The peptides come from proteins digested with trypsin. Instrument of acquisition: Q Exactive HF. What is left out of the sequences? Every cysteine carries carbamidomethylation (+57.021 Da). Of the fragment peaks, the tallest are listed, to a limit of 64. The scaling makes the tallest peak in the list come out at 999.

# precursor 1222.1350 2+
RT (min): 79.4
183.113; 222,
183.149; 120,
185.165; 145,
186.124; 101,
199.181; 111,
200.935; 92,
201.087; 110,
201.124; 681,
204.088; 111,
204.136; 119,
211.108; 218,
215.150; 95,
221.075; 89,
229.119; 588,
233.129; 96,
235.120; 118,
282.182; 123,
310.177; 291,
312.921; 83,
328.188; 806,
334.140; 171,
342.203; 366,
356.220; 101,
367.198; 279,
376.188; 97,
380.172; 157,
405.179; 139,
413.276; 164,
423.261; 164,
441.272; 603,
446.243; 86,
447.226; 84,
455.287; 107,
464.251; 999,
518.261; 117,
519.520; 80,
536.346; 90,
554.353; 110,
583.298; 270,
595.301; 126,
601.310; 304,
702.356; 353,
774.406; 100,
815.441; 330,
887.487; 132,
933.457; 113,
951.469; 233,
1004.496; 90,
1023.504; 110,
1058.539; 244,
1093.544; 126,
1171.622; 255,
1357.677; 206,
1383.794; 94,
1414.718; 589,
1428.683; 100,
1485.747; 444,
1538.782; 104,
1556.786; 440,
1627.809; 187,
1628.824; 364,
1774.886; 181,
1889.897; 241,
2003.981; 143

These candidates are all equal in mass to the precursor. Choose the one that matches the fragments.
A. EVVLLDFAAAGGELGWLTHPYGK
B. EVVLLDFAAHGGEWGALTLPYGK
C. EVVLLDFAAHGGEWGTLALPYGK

Chosen: A (EVVLLDFAAAGGELGWLTHPYGK).

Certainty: secure
Assignments: y2 = 204.136; y3 = 367.198; y4 = 464.251; y5 = 601.310; y6 = 702.356; y7 = 815.441; y9 = 1058.539; y10 = 1171.622; y12 = 1357.677; y13 = 1414.718; y14 = 1485.747; y15 = 1556.786; y16 = 1627.809; y17 = 1774.886; y18 = 1889.897; b2 = 229.119; b3 = 328.188; b4 = 441.272; b5 = 554.353; b8 = 887.487; b16 = 1628.824; y2-H2O = 186.124; y4-H2O = 446.243; y4-NH3 = 447.226; y15-H2O = 1538.782; b2-H2O = 211.108; b3-H2O = 310.177; b4-H2O = 423.261; b5-H2O = 536.346; a2 = 201.124; a4 = 413.276; int HP = 235.120; int DFA = 334.140; int LLD = 342.203; int LDF = 376.188; int DFAA = 405.179